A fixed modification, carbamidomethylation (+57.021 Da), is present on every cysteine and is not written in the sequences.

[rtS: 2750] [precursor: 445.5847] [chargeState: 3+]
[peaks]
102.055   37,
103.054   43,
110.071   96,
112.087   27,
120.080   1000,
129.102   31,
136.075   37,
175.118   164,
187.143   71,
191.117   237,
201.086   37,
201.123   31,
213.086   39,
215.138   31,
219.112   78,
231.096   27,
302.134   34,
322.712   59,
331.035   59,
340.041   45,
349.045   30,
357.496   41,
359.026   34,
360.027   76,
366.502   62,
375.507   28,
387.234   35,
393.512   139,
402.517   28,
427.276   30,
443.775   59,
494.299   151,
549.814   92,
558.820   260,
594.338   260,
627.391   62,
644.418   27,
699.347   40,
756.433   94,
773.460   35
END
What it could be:
* FAETIETVLRR - secure
Calculated mass: 1333.7354 Da
Precursor error: -2.3 ppm
Bonds covered: 7 of 10
Precursor neutral mass: 1333.732 Da
Residues the ladder does not order: T7-R10
Annotated peaks: 102.055 = imm. E, 112.087 = imm. R-NH3, 120.080 = imm. F, 175.118 = y1, 187.143 = int(TI-CO), 191.117 = a2, 201.086 = int(AE), 201.123 = int(TV), 213.086 = int(ET-H2O), 215.138 = int(TI), 219.112 = b2, 231.096 = int(ET), 302.134 = int(AET), 322.712 = y5^2+, 387.234 = y6^2+, 427.276 = y3-NH3, 443.775 = y7^2+, 494.299 = y8^2+, 549.814 = y9-H2O^2+, 558.820 = y9^2+, 594.338 = y10^2+, 627.391 = y5-NH3, 644.418 = y5, 756.433 = y6-NH3, 773.460 = y6

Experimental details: Sampled organism(s): Homo sapiens. Conditions of this sample: strain: HEK293; material: cells; extract: total proteome; method: SILAC labelling; fraction: 14. enzyme=trypsin. Fragmentation was carried out by HCD.